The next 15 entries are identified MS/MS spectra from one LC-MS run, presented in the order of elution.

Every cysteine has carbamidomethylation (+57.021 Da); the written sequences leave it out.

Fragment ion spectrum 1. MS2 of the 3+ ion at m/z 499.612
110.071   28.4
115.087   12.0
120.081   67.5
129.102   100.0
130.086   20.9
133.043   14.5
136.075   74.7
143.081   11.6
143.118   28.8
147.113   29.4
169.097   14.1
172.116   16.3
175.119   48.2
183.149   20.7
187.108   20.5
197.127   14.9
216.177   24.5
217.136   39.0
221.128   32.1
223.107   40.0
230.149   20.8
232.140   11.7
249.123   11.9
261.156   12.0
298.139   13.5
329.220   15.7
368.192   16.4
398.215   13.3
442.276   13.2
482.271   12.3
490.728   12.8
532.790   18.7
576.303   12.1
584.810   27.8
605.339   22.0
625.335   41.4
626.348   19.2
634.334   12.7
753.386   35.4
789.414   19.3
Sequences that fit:
1. TKVPAEFVVQHNK (confident)
Calculated mass: 1495.8147 Da
Intensity explained: 43%
Labelled peaks:
110.071   28.4 immonium H
115.087   12.0 ?
120.081   67.5 immonium F
129.102   100.0 y1-H2O
130.086   20.9 y1-NH3
133.043   14.5 ?
136.075   74.7 ?
143.081   11.6 ?
143.118   28.8 ?
147.113   29.4 y1
169.097   14.1 ?
172.116   16.3 ?
175.119   48.2 ?
183.149   20.7 ?
187.108   20.5 ?
197.127   14.9 ?
216.177   24.5 ?
217.136   39.0 ?
221.128   32.1 ?
223.107   40.0 ?
230.149   20.8 b2
232.140   11.7 ?
249.123   11.9 ?
261.156   12.0 y2
298.139   13.5 internal PAE
329.220   15.7 b3
368.192   16.4 ?
398.215   13.3 y3
442.276   13.2 ?
482.271   12.3 ?
490.728   12.8 ?
532.790   18.7 ?
576.303   12.1 y10-NH3^2+
584.810   27.8 y10^2+
605.339   22.0 ?
625.335   41.4 y5
626.348   19.2 b6
634.334   12.7 y11^2+
753.386   35.4 ?
789.414   19.3 ?

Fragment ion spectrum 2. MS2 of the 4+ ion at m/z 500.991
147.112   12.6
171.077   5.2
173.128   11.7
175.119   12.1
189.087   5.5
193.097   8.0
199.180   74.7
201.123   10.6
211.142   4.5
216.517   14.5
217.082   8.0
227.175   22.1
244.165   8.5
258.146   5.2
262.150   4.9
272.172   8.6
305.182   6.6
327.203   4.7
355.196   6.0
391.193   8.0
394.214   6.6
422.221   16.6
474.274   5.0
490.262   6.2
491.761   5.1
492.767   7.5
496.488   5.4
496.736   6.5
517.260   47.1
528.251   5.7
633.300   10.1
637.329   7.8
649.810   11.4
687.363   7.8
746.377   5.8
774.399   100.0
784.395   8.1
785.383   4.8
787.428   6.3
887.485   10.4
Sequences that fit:
1. ENGLHILDHDSEIHESR (probable)
Calculated mass: 1999.9348 Da
Intensity explained: 9%
Labelled peaks:
147.112   12.6 ?
171.077   5.2 ?
173.128   11.7 ?
175.119   12.1 y1
189.087   5.5 ?
193.097   8.0 ?
199.180   74.7 ?
201.123   10.6 ?
211.142   4.5 ?
216.517   14.5 ?
217.082   8.0 ?
227.175   22.1 ?
244.165   8.5 ?
258.146   5.2 ?
262.150   4.9 y2
272.172   8.6 ?
305.182   6.6 ?
327.203   4.7 ?
355.196   6.0 ?
391.193   8.0 y3
394.214   6.6 ?
422.221   16.6 ?
474.274   5.0 ?
490.262   6.2 ?
491.761   5.1 ?
492.767   7.5 ?
496.488   5.4 parent-H2O^4+
496.736   6.5 parent-NH3^4+
517.260   47.1 ?
528.251   5.7 y4
633.300   10.1 ?
637.329   7.8 ?
649.810   11.4 ?
687.363   7.8 ?
746.377   5.8 ?
774.399   100.0 ?
784.395   8.1 ?
785.383   4.8 y13-H2O^2+
787.428   6.3 ?
887.485   10.4 ?

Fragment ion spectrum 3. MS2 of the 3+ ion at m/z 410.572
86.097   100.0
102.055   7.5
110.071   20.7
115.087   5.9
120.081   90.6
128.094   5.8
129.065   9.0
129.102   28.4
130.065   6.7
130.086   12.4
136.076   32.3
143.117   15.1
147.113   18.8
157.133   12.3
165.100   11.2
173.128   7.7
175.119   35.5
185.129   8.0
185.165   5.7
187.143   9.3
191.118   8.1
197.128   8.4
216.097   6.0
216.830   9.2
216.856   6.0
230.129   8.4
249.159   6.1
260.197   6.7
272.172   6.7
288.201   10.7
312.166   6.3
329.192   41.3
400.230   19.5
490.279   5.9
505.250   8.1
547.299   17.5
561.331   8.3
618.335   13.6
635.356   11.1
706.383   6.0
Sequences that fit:
1. TKPTIAAFAPGR (probable)
Calculated mass: 1228.6928 Da
Intensity explained: 54%
Labelled peaks:
86.097   100.0 immonium L/I
102.055   7.5 ?
110.071   20.7 ?
115.087   5.9 ?
120.081   90.6 immonium F
128.094   5.8 ?
129.065   9.0 ?
129.102   28.4 ?
130.065   6.7 ?
130.086   12.4 ?
136.076   32.3 ?
143.117   15.1 ?
147.113   18.8 ?
157.133   12.3 internal IA-CO
165.100   11.2 y3^2+
173.128   7.7 ?
175.119   35.5 y1
185.129   8.0 internal IA
185.165   5.7 ?
187.143   9.3 ?
191.118   8.1 ?
197.128   8.4 ?
216.097   6.0 ?
216.830   9.2 ?
216.856   6.0 ?
230.129   8.4 ?
249.159   6.1 ?
260.197   6.7 ?
272.172   6.7 ?
288.201   10.7 ?
312.166   6.3 y3-NH3
329.192   41.3 y3
400.230   19.5 y4
490.279   5.9 ?
505.250   8.1 ?
547.299   17.5 y5
561.331   8.3 ?
618.335   13.6 y6
635.356   11.1 ?
706.383   6.0 ?

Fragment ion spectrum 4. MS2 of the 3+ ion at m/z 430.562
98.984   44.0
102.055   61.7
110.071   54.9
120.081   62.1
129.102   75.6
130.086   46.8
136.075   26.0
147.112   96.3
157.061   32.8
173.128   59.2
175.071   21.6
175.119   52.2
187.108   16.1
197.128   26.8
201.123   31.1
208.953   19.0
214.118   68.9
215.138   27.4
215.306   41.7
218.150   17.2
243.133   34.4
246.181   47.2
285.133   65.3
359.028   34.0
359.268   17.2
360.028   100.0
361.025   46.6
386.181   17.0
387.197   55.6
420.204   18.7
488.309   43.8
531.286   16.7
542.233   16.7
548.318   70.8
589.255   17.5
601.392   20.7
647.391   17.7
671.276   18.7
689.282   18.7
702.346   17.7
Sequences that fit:
1. FHTSSELEIVK (confident)
Calculated mass: 1288.6663 Da
Intensity explained: 42%
Labelled peaks:
98.984   44.0 ?
102.055   61.7 immonium E
110.071   54.9 immonium H
120.081   62.1 immonium F
129.102   75.6 y1-H2O
130.086   46.8 y1-NH3
136.075   26.0 ?
147.112   96.3 y1
157.061   32.8 ?
173.128   59.2 ?
175.071   21.6 ?
175.119   52.2 ?
187.108   16.1 ?
197.128   26.8 ?
201.123   31.1 ?
208.953   19.0 ?
214.118   68.9 ?
215.138   27.4 ?
215.306   41.7 ?
218.150   17.2 ?
243.133   34.4 ?
246.181   47.2 y2
285.133   65.3 b2
359.028   34.0 ?
359.268   17.2 y3
360.028   100.0 ?
361.025   46.6 ?
386.181   17.0 b3
387.197   55.6 ?
420.204   18.7 ?
488.309   43.8 y4
531.286   16.7 ?
542.233   16.7 b5-H2O
548.318   70.8 ?
589.255   17.5 ?
601.392   20.7 y5
647.391   17.7 ?
671.276   18.7 b6-H2O
689.282   18.7 b6
702.346   17.7 ?

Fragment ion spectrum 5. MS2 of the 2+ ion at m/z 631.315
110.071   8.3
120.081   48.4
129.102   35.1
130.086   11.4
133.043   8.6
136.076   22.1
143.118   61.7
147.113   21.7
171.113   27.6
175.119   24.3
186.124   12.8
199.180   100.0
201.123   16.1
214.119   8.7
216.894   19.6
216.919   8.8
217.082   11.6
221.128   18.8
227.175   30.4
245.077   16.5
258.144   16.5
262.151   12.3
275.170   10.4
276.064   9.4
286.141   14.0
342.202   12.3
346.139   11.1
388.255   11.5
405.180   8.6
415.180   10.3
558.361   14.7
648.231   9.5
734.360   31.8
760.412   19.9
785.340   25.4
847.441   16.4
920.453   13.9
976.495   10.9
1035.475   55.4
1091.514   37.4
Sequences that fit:
1. AVDEINNMISR (confident)
Calculated mass: 1260.6132 Da
Intensity explained: 30%
Labelled peaks:
110.071   8.3 ?
120.081   48.4 ?
129.102   35.1 ?
130.086   11.4 ?
133.043   8.6 ?
136.076   22.1 ?
143.118   61.7 a2
147.113   21.7 ?
171.113   27.6 b2
175.119   24.3 y1
186.124   12.8 ?
199.180   100.0 ?
201.123   16.1 ?
214.119   8.7 ?
216.894   19.6 ?
216.919   8.8 ?
217.082   11.6 ?
221.128   18.8 ?
227.175   30.4 ?
245.077   16.5 ?
258.144   16.5 a3
262.151   12.3 y2
275.170   10.4 ?
276.064   9.4 ?
286.141   14.0 b3
342.202   12.3 ?
346.139   11.1 ?
388.255   11.5 ?
405.180   8.6 ?
415.180   10.3 b4
558.361   14.7 ?
648.231   9.5 ?
734.360   31.8 y6
760.412   19.9 ?
785.340   25.4 ?
847.441   16.4 y7
920.453   13.9 ?
976.495   10.9 y8
1035.475   55.4 ?
1091.514   37.4 y9

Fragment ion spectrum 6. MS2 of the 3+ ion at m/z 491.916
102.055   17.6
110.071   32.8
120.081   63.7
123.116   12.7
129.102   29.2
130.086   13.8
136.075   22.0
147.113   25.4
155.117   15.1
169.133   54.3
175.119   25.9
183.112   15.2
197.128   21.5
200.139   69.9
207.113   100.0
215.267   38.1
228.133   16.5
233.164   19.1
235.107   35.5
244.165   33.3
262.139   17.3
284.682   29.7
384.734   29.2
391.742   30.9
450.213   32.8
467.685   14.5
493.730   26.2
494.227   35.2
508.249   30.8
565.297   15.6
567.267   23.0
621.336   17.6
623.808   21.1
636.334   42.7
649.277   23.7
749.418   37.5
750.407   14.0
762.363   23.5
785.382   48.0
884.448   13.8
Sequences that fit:
1. NILFSHLDETER (confident)
Calculated mass: 1472.7260 Da
Intensity explained: 32%
Labelled peaks:
102.055   17.6 immonium E
110.071   32.8 immonium H
120.081   63.7 immonium F
123.116   12.7 ?
129.102   29.2 ?
130.086   13.8 ?
136.075   22.0 ?
147.113   25.4 ?
155.117   15.1 ?
169.133   54.3 ?
175.119   25.9 y1
183.112   15.2 ?
197.128   21.5 ?
200.139   69.9 a2
207.113   100.0 ?
215.267   38.1 ?
228.133   16.5 b2
233.164   19.1 ?
235.107   35.5 ?
244.165   33.3 ?
262.139   17.3 ?
284.682   29.7 ?
384.734   29.2 ?
391.742   30.9 ?
450.213   32.8 y7^2+
467.685   14.5 ?
493.730   26.2 y8^2+
494.227   35.2 ?
508.249   30.8 ?
565.297   15.6 ?
567.267   23.0 y9^2+
621.336   17.6 ?
623.808   21.1 y10^2+
636.334   42.7 ?
649.277   23.7 y5
749.418   37.5 ?
750.407   14.0 ?
762.363   23.5 y6
785.382   48.0 ?
884.448   13.8 ?

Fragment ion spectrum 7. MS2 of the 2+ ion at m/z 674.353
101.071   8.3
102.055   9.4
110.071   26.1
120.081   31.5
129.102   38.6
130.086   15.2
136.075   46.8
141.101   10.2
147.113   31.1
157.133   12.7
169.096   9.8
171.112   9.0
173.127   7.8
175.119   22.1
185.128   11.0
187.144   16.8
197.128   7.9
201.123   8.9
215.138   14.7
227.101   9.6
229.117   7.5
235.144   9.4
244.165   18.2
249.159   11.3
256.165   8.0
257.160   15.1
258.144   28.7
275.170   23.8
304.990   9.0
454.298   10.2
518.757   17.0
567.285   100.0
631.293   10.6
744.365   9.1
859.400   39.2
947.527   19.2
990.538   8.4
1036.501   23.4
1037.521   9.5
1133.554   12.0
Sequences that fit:
1. ITPPAYMALDQK (probable)
Calculated mass: 1346.6904 Da
Intensity explained: 62%
Labelled peaks:
101.071   8.3 immonium Q
102.055   9.4 ?
110.071   26.1 ?
120.081   31.5 ?
129.102   38.6 y1-H2O
130.086   15.2 y1-NH3
136.075   46.8 immonium Y
141.101   10.2 internal PA-CO
147.113   31.1 y1
157.133   12.7 internal AL-CO
169.096   9.8 internal PA
171.112   9.0 ?
173.127   7.8 ?
175.119   22.1 ?
185.128   11.0 internal AL
187.144   16.8 a2
197.128   7.9 b2-H2O
201.123   8.9 internal LD-CO
215.138   14.7 b2
227.101   9.6 ?
229.117   7.5 internal LD
235.144   9.4 ?
244.165   18.2 ?
249.159   11.3 ?
256.165   8.0 ?
257.160   15.1 y2-H2O
258.144   28.7 y2-NH3
275.170   23.8 y2
304.990   9.0 ?
454.298   10.2 ?
518.757   17.0 y9^2+
567.285   100.0 y10^2+
631.293   10.6 ?
744.365   9.1 ?
859.400   39.2 ?
947.527   19.2 ?
990.538   8.4 ?
1036.501   23.4 y9
1037.521   9.5 ?
1133.554   12.0 y10

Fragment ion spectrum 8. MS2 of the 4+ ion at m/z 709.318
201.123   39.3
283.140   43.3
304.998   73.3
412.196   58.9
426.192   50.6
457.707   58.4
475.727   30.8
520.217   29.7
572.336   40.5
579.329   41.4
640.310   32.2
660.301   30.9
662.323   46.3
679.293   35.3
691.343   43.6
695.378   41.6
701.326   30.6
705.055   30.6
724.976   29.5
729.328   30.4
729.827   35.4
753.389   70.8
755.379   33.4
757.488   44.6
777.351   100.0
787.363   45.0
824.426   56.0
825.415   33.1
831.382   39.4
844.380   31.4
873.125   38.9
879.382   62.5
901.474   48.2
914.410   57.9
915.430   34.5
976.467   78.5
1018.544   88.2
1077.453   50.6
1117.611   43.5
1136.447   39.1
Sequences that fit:
1. RSEM(ox)PPHVFSICDNAYHDMLQDR (probable)
Calculated mass: 2833.2371 Da
Intensity explained: 32%
Labelled peaks:
201.123   39.3 ?
283.140   43.3 ?
304.998   73.3 ?
412.196   58.9 ?
426.192   50.6 b7^2+
457.707   58.4 y7^2+
475.727   30.8 b8^2+
520.217   29.7 b4
572.336   40.5 ?
579.329   41.4 ?
640.310   32.2 b11-H2O^2+
660.301   30.9 ?
662.323   46.3 y5
679.293   35.3 ?
691.343   43.6 ?
695.378   41.6 ?
701.326   30.6 ?
705.055   30.6 parent-NH3^4+
724.976   29.5 b18^3+
729.328   30.4 b12^2+
729.827   35.4 b12^2+ M+1
753.389   70.8 ?
755.379   33.4 ?
757.488   44.6 ?
777.351   100.0 y6
787.363   45.0 ?
824.426   56.0 ?
825.415   33.1 ?
831.382   39.4 ?
844.380   31.4 ?
873.125   38.9 ?
879.382   62.5 b15^2+
901.474   48.2 ?
914.410   57.9 y7
915.430   34.5 ?
976.467   78.5 ?
1018.544   88.2 ?
1077.453   50.6 ?
1117.611   43.5 ?
1136.447   39.1 ?

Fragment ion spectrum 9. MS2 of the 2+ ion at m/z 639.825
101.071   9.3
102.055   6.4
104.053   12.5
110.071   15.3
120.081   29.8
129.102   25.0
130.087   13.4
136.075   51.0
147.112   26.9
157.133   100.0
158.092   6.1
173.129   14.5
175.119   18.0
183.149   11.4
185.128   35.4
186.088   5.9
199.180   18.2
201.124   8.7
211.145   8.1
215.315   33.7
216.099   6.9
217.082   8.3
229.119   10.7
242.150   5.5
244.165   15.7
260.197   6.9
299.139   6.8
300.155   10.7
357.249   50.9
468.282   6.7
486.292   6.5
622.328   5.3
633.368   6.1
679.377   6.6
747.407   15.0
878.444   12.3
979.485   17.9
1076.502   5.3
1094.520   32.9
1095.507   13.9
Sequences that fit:
1. ALDTMNFEPIK (confident)
Calculated mass: 1277.6326 Da
Intensity explained: 66%
Labelled peaks:
101.071   9.3 ?
102.055   6.4 immonium E
104.053   12.5 immonium M
110.071   15.3 ?
120.081   29.8 immonium F
129.102   25.0 y1-H2O
130.087   13.4 y1-NH3
136.075   51.0 ?
147.112   26.9 y1
157.133   100.0 a2
158.092   6.1 ?
173.129   14.5 ?
175.119   18.0 ?
183.149   11.4 internal PI-CO
185.128   35.4 b2
186.088   5.9 ?
199.180   18.2 ?
201.124   8.7 internal LD-CO
211.145   8.1 internal PI
215.315   33.7 ?
216.099   6.9 ?
217.082   8.3 internal DT
229.119   10.7 internal LD
242.150   5.5 ?
244.165   15.7 ?
260.197   6.9 y2
299.139   6.8 ?
300.155   10.7 b3
357.249   50.9 y3
468.282   6.7 y4-H2O
486.292   6.5 y4
622.328   5.3 ?
633.368   6.1 ?
679.377   6.6 ?
747.407   15.0 y6
878.444   12.3 y7
979.485   17.9 y8
1076.502   5.3 y9-H2O
1094.520   32.9 y9
1095.507   13.9 ?

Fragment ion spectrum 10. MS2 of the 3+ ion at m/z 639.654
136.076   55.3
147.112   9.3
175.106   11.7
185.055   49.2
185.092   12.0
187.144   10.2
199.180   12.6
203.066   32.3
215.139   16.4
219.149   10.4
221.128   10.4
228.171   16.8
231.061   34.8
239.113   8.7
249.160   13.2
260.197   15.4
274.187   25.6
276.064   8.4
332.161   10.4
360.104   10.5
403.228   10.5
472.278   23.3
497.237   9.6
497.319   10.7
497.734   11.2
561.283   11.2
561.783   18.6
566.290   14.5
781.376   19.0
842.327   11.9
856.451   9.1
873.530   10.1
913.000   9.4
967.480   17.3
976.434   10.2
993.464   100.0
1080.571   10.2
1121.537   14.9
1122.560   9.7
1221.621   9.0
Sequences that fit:
1. TTFVDCLLEQTHPDLK (probable)
Calculated mass: 1915.9350 Da
Intensity explained: 15%
Labelled peaks:
136.076   55.3 ?
147.112   9.3 y1
175.106   11.7 a2
185.055   49.2 ?
185.092   12.0 b2-H2O
187.144   10.2 ?
199.180   12.6 ?
203.066   32.3 ?
215.139   16.4 ?
219.149   10.4 ?
221.128   10.4 ?
228.171   16.8 ?
231.061   34.8 ?
239.113   8.7 ?
249.160   13.2 ?
260.197   15.4 y2
274.187   25.6 ?
276.064   8.4 ?
332.161   10.4 b3-H2O
360.104   10.5 ?
403.228   10.5 ?
472.278   23.3 y4
497.237   9.6 ?
497.319   10.7 ?
497.734   11.2 ?
561.283   11.2 ?
561.783   18.6 ?
566.290   14.5 ?
781.376   19.0 ?
842.327   11.9 ?
856.451   9.1 ?
873.530   10.1 ?
913.000   9.4 ?
967.480   17.3 y8
976.434   10.2 ?
993.464   100.0 ?
1080.571   10.2 y9
1121.537   14.9 ?
1122.560   9.7 ?
1221.621   9.0 ?
Looks chimeric with: DDEMTHLYTLIVKPDNTYEVR (4+), giving b2 = 231.061, y2 = 274.187, b3 = 360.104, y3 = 403.228, y4 = 566.290, y8 = 993.464

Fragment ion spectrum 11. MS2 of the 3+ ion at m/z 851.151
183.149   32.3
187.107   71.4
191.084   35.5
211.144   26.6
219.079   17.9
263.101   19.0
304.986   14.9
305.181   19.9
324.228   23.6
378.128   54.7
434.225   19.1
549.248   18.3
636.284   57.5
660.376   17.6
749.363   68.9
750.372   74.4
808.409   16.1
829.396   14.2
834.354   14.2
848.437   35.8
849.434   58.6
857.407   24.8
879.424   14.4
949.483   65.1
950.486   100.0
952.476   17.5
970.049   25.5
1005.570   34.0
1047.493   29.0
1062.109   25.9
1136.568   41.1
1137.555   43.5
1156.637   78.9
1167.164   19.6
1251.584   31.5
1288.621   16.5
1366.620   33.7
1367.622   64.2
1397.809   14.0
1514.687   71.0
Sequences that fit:
1. M(ox)APLLAAGNTVVLKPAQVTPMTALK (probable)
Calculated mass: 2550.4277 Da
Intensity explained: 18%
Labelled peaks:
183.149   32.3 ?
187.107   71.4 ?
191.084   35.5 a2
211.144   26.6 ?
219.079   17.9 b2
263.101   19.0 ?
304.986   14.9 ?
305.181   19.9 ?
324.228   23.6 ?
378.128   54.7 ?
434.225   19.1 ?
549.248   18.3 ?
636.284   57.5 ?
660.376   17.6 y6
749.363   68.9 ?
750.372   74.4 ?
808.409   16.1 ?
829.396   14.2 ?
834.354   14.2 ?
848.437   35.8 ?
849.434   58.6 ?
857.407   24.8 ?
879.424   14.4 ?
949.483   65.1 ?
950.486   100.0 ?
952.476   17.5 ?
970.049   25.5 y19^2+
1005.570   34.0 y20^2+
1047.493   29.0 ?
1062.109   25.9 y21^2+
1136.568   41.1 ?
1137.555   43.5 ?
1156.637   78.9 y11
1167.164   19.6 y23^2+
1251.584   31.5 ?
1288.621   16.5 ?
1366.620   33.7 ?
1367.622   64.2 ?
1397.809   14.0 y13
1514.687   71.0 ?

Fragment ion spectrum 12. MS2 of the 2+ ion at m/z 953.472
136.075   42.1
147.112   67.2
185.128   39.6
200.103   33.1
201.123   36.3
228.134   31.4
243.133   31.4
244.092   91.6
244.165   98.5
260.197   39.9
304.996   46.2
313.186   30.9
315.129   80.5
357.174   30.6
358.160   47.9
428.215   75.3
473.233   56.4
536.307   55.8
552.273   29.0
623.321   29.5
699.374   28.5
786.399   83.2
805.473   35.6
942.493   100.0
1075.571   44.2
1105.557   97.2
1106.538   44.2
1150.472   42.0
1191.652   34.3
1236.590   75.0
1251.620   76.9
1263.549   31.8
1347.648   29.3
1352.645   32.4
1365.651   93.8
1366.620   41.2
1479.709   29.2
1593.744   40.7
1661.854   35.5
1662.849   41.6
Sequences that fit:
1. IAQDLEMYGVSYFEIK (confident)
Calculated mass: 1904.9230 Da
Intensity explained: 60%
Labelled peaks:
136.075   42.1 immonium Y
147.112   67.2 y1
185.128   39.6 b2
200.103   33.1 internal AQ
201.123   36.3 ?
228.134   31.4 ?
243.133   31.4 internal LE
244.092   91.6 internal QD
244.165   98.5 ?
260.197   39.9 y2
304.996   46.2 ?
313.186   30.9 b3
315.129   80.5 internal AQD
357.174   30.6 internal QDL
358.160   47.9 internal DLE
428.215   75.3 b4
473.233   56.4 ?
536.307   55.8 y4
552.273   29.0 ?
623.321   29.5 ?
699.374   28.5 y5
786.399   83.2 y6
805.473   35.6 ?
942.493   100.0 y8
1075.571   44.2 ?
1105.557   97.2 y9
1106.538   44.2 ?
1150.472   42.0 ?
1191.652   34.3 ?
1236.590   75.0 y10
1251.620   76.9 ?
1263.549   31.8 ?
1347.648   29.3 y11-H2O
1352.645   32.4 ?
1365.651   93.8 y11
1366.620   41.2 ?
1479.709   29.2 ?
1593.744   40.7 y13
1661.854   35.5 ?
1662.849   41.6 ?

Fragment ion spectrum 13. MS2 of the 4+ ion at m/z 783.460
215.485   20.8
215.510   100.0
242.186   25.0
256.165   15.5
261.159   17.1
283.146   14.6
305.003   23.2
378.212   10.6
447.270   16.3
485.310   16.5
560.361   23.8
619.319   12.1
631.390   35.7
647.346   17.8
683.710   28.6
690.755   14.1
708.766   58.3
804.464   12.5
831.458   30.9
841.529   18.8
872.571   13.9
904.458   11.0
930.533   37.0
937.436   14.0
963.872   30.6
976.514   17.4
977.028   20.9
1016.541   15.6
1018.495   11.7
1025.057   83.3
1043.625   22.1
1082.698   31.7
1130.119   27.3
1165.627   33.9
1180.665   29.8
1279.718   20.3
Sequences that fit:
1. LKPIVHIAPIPTNESQLVHLVAITQSGVR (probable)
Calculated mass: 3129.8026 Da
Intensity explained: 59%
Labelled peaks:
215.485   20.8 ?
215.510   100.0 ?
242.186   25.0 b2
256.165   15.5 ?
261.159   17.1 ?
283.146   14.6 ?
305.003   23.2 ?
378.212   10.6 ?
447.270   16.3 internal PIVH
485.310   16.5 b9^2+
560.361   23.8 ?
619.319   12.1 ?
631.390   35.7 internal PIVHIA
647.346   17.8 y6
683.710   28.6 y19^3+
690.755   14.1 ?
708.766   58.3 ?
804.464   12.5 y15^2+
831.458   30.9 y8
841.529   18.8 ?
872.571   13.9 b8
904.458   11.0 ?
930.533   37.0 y9
937.436   14.0 ?
963.872   30.6 y27^3+
976.514   17.4 y18^2+
977.028   20.9 ?
1016.541   15.6 y19-NH3^2+
1018.495   11.7 ?
1025.057   83.3 y19^2+
1043.625   22.1 y10
1082.698   31.7 b10
1130.119   27.3 y21^2+
1165.627   33.9 y22^2+
1180.665   29.8 y11
1279.718   20.3 y12

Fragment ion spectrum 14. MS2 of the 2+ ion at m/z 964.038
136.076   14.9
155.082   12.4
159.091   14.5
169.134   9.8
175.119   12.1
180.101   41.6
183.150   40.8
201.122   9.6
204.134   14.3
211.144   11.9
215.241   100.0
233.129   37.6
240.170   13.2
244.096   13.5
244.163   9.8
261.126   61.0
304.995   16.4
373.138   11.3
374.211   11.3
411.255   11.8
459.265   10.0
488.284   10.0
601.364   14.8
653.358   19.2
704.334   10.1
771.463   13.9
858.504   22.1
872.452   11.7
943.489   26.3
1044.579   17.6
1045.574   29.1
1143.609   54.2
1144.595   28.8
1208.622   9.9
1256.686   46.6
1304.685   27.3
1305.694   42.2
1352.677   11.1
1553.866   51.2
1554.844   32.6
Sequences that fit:
1. LM(ox)LPTVISLAQDAVANVR (probable)
Calculated mass: 1926.0608 Da
Intensity explained: 37%
Labelled peaks:
136.076   14.9 ?
155.082   12.4 ?
159.091   14.5 ?
169.134   9.8 ?
175.119   12.1 y1
180.101   41.6 ?
183.150   40.8 ?
201.122   9.6 ?
204.134   14.3 ?
211.144   11.9 ?
215.241   100.0 ?
233.129   37.6 a2
240.170   13.2 ?
244.096   13.5 ?
244.163   9.8 ?
261.126   61.0 b2
304.995   16.4 ?
373.138   11.3 ?
374.211   11.3 b3
411.255   11.8 internal LPTV
459.265   10.0 y4
488.284   10.0 ?
601.364   14.8 ?
653.358   19.2 b6-H2O
704.334   10.1 ?
771.463   13.9 ?
858.504   22.1 ?
872.452   11.7 y8
943.489   26.3 y9
1044.579   17.6 ?
1045.574   29.1 ?
1143.609   54.2 y11
1144.595   28.8 ?
1208.622   9.9 ?
1256.686   46.6 y12
1304.685   27.3 ?
1305.694   42.2 ?
1352.677   11.1 ?
1553.866   51.2 y15
1554.844   32.6 ?

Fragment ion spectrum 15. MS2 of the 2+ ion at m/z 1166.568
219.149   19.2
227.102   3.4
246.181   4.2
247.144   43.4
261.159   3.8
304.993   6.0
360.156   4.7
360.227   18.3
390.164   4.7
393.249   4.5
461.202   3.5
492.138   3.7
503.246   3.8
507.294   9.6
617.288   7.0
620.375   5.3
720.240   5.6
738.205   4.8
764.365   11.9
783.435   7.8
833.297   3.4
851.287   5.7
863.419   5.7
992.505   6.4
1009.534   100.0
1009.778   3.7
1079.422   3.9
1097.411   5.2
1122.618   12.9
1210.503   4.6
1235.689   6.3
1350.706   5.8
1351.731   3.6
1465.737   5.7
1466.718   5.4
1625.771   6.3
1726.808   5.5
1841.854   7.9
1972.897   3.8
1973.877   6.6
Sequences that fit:
1. VFIMDTCDDLIPEYLNFVK (confident)
Calculated mass: 2331.1167 Da
Intensity explained: 84%
Labelled peaks:
219.149   19.2 a2
227.102   3.4 internal PE
246.181   4.2 y2
247.144   43.4 b2
261.159   3.8 internal FI
304.993   6.0 ?
360.156   4.7 internal IMD
360.227   18.3 b3
390.164   4.7 internal PEY
393.249   4.5 y3
461.202   3.5 internal IMDT
492.138   3.7 internal DTCD
503.246   3.8 internal IPEY
507.294   9.6 y4
617.288   7.0 internal PEYLN
620.375   5.3 y5
720.240   5.6 ?
738.205   4.8 ?
764.365   11.9 ?
783.435   7.8 y6
833.297   3.4 ?
851.287   5.7 ?
863.419   5.7 ?
992.505   6.4 y8-NH3
1009.534   100.0 y8
1009.778   3.7 ?
1079.422   3.9 b9-H2O
1097.411   5.2 b9
1122.618   12.9 y9
1210.503   4.6 b10
1235.689   6.3 y10
1350.706   5.8 y11
1351.731   3.6 ?
1465.737   5.7 y12
1466.718   5.4 ?
1625.771   6.3 y13
1726.808   5.5 y14
1841.854   7.9 y15
1972.897   3.8 y16
1973.877   6.6 ?

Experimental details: The proteins had been digested by trypsin. Fragment spectra were generated by HCD and measured on Q Exactive HF-X.